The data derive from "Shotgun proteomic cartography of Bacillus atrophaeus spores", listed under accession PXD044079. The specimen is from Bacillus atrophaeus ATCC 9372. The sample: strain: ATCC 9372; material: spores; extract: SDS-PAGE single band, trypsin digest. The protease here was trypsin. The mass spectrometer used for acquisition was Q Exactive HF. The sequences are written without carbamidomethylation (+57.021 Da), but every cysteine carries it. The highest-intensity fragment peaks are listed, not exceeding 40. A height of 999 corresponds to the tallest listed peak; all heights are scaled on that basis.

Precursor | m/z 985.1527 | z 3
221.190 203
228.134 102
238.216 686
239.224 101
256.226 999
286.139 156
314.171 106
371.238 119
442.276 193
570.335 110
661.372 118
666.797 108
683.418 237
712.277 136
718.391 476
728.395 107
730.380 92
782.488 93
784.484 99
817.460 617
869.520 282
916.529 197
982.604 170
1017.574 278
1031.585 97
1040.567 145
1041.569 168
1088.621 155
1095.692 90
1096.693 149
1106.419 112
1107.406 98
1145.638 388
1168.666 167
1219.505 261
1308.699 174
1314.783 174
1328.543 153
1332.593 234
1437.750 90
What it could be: {"LQDQFEDDDLILAEYGATVVGMEILR": "90%"}
Modified residues: none
Share of listed intensity explained: 38%
Assignments: 314.17 int(LAE), 661.37 y5, 718.39 y6, 817.46 y7, 916.53 y8, 1017.57 y9, 1088.62 y10, 1106.42 b9, 1145.64 y11, 1219.51 b10, 1308.70 y12, 1332.59 b11, 1437.75 y13